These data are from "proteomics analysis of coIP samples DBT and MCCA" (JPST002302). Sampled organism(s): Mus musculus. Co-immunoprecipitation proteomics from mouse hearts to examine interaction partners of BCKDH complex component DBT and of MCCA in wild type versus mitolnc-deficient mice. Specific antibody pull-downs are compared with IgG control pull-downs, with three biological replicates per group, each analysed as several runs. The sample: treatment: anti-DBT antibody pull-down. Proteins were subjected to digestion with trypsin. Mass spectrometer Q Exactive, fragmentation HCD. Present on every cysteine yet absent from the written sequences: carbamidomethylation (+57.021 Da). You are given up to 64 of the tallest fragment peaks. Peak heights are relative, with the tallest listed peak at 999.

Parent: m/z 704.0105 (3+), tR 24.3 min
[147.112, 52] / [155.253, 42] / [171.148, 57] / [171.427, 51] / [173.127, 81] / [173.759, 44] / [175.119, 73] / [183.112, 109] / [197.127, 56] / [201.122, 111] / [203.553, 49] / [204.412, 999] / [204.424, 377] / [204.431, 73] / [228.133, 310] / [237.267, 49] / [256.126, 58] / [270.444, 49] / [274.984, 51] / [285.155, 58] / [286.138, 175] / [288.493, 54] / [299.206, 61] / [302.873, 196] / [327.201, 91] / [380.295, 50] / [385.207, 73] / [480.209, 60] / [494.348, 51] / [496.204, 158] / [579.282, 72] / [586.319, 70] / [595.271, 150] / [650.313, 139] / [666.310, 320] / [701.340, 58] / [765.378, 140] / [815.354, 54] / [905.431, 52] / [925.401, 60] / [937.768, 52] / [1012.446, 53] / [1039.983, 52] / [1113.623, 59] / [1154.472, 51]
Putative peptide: GAVVGIDLGTTNSCVAVM[Dioxidation]EGK
Reliability: 0.40
Measured neutral mass: 2109.010 Da
Fragment matches: y1 at 147.112; y4 at 496.204; y5 at 595.271; y6 at 666.310; y7 at 765.378; y8 at 925.401; y9 at 1012.446; b3 at 228.133; b4 at 327.201; a4 at 299.206; internal GID at 286.138; internal VGID at 385.207